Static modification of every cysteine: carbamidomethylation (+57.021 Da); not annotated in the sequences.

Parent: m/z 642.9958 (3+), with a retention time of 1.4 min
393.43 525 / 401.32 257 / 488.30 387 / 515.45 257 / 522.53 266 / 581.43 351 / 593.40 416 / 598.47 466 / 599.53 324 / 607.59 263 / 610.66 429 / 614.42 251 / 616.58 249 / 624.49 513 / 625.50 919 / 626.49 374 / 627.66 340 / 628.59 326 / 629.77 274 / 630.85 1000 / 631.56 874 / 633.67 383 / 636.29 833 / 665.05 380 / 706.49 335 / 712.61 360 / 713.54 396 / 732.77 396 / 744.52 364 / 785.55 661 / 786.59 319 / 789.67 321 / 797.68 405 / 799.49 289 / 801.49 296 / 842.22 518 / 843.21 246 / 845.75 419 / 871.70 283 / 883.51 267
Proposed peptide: unidentified
Neutral mass: 1925.966 Da

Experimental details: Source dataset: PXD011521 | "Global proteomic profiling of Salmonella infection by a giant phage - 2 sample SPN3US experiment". The protease used was trypsin. Instrument for these spectra: LTQ Orbitrap Velos. Fragment m/z values are accurate only to about 0.5.